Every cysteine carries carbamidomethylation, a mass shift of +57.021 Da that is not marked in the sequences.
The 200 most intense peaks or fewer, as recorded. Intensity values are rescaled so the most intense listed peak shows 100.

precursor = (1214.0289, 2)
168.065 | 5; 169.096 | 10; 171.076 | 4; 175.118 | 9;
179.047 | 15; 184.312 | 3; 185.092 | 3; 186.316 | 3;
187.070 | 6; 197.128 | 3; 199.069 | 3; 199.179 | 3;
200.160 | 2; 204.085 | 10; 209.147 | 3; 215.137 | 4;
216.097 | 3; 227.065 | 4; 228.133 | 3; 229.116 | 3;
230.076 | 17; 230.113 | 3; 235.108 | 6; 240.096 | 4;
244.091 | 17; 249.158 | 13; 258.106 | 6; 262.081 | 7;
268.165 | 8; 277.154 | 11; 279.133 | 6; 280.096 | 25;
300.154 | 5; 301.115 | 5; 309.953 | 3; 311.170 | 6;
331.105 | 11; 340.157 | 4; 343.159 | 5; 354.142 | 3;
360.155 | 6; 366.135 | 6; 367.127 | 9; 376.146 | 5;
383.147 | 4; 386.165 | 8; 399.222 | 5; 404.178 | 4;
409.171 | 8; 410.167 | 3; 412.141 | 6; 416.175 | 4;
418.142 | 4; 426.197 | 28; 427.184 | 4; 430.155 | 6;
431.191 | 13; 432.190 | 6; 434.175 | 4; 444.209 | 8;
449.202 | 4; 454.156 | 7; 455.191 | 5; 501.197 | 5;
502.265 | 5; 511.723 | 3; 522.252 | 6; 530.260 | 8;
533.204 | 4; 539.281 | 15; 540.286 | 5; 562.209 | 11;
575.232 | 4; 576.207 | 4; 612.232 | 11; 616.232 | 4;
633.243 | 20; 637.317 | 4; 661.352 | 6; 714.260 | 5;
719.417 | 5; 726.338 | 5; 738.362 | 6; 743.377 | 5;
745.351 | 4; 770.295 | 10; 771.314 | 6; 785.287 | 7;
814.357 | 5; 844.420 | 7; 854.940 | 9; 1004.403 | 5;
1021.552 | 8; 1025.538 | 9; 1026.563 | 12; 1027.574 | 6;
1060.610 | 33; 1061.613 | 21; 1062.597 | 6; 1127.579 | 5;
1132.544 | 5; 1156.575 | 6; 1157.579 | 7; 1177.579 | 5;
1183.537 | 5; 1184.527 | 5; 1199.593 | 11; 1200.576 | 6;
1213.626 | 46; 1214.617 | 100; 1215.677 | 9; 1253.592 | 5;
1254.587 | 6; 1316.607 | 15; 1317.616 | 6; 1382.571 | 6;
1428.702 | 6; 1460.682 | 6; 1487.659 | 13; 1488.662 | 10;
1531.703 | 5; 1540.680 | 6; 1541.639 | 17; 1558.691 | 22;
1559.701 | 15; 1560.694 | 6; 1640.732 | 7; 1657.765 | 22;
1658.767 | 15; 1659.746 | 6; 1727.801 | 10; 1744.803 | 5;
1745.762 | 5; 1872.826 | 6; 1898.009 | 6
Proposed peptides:
1. IYVDAVINHMCGNAVSAGTSSTC (0.90)
Modified residues: only the fixed ones
Monoisotopic mass: 2426.0665 Da
Bonds covered: 14 of 22
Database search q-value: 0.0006
Termini: one end was not made by the enzyme
Order taken from the database: I1-Y2, V3-V6, I7-H9, G12-N13, G18-T19
Labelled peaks: 179.047 y1, 280.096 y2, 367.127 y3, 454.156 y4, 612.232 y6, 770.295 y8, 277.154 b2, 661.352 b6, 1025.538 b9, 1156.575 b10, 1316.607 b11, 1487.659 b13, 1558.691 b14, 1657.765 b15, 1744.803 b16, 262.081 y2-H2O, 1540.680 b14-H2O, 1640.732 b15-NH3, 1727.801 b16-NH3, 249.158 a2, 216.097 int. SAG, 230.113 int. AGT, 383.147 int. NHM, 399.222 int. DAVI, 449.202 int. YVDA, 1157.579 b10 13C, 1317.616 b11 13C, 1488.662 b13 13C, 1559.701 b14 13C, 1560.694 b14 13C2, 1658.767 b15 13C

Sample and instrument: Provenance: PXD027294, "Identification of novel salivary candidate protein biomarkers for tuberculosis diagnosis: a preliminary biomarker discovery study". This one is from Homo sapiens. The sample: material: saliva. Cleavage enzyme: trypsin. The mass spectrometer used was Q Exactive, with HCD as the fragmentation method.